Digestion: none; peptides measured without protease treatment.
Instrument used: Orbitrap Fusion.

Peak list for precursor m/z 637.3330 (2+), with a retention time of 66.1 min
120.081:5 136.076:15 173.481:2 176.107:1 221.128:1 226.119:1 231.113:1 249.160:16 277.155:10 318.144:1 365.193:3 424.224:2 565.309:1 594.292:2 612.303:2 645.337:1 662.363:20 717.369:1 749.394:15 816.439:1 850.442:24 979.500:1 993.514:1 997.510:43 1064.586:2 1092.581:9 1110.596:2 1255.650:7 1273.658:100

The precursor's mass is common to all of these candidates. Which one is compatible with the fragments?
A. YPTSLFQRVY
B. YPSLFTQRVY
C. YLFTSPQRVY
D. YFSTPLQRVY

C fits best.

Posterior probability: 0.99
Explained peaks: immonium F 120.081; immonium Y 136.076; internal PQ 226.119; a2 249.160; b2 277.155; b3 424.224; y4 565.309; b5-H2O 594.292; b5 612.303; y5-NH3 645.337; y5 662.363; y6 749.394; y7 850.442; y8-H2O 979.500; b8 993.514; y8 997.510; a9 1064.586; b9 1092.581; y9 1110.596; prec 1273.658